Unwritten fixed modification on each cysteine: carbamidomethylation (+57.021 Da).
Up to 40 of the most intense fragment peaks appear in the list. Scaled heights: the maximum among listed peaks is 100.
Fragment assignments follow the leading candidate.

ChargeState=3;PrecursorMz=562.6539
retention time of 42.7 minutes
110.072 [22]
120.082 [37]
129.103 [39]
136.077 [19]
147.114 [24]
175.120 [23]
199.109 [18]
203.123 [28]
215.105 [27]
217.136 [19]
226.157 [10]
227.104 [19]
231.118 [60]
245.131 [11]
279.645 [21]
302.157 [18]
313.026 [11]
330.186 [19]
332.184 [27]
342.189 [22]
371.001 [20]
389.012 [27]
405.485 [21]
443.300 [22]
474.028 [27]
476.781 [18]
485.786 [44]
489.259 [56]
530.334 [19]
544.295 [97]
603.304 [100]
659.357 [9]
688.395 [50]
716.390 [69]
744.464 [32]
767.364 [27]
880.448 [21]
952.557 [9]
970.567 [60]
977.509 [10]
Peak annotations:
147.114: y1 +K
443.300: y4 +PKA
530.334: y5 +S
744.464: y7 +TL
970.567: y9 +PE
485.786: y9^2+
342.189: b3 +RGQ
489.259: b4 +F
245.131: b4^2+
603.304: b5 +N
302.157: b5^2+
716.390: b6 +I
129.103: y1-H2O
952.557: y9-H2O
476.781: y9-H2O^2+
688.395: a6
199.109: internal-PE-CO
226.157: internal-PK
227.104: internal-PE
120.082: immonium F
Plausible peptides:
* RGQFNIPETLSPKAK, 99%
Modifications: none
Elemental formula: C75H124N22O22
Mass error: +8.2 ppm
Bonds covered: 8 of 14
Source protein: Tribbles homolog 2 (TRIB2, Q92519)
Location: 268-282
Order not fixed by the main ion series: R1-Q3, P7-E8, T9-L10, P12-A14

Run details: The specimen is from Homo sapiens. Digestion: trypsin. Fragmentation: HCD.